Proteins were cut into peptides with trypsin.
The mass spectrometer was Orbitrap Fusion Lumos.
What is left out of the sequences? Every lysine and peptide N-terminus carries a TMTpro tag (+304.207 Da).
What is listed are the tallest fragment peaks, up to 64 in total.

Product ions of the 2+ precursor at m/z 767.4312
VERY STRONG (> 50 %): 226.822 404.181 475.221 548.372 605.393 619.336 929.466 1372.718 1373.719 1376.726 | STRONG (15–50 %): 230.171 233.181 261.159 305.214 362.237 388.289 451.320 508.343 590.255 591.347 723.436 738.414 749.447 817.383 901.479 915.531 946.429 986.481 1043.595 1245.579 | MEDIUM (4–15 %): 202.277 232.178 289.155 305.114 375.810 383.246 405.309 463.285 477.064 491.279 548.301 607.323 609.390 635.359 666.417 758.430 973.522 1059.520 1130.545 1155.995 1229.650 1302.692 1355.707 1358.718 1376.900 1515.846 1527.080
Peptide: GEGAFYGPK
Confidence in the match: 0.99
Other possibilities: none found
PTMs: only the fixed ones | Molecular formula: C59[13C]14H110N12[15N]4O19 | Monoisotopic mass: 1532.8484 Da | Backbone bonds with an ion: 7 of 8 | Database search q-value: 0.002 | Measured neutral mass: 1532.848 Da
Peak assignments:
ion	m/z
y(1)	451.320
y(2)	548.372
y(3)	605.393
y(5)	915.531
y(7)	1043.595
b(1)	362.237
b(2)	491.279
b(3)	548.301
b(4)	619.336
b(6)	929.466
b(7)	986.481
a(2)	463.285
a(4)	591.347
a(6)	901.479
precursor-H2O++	758.430
tag ion	305.214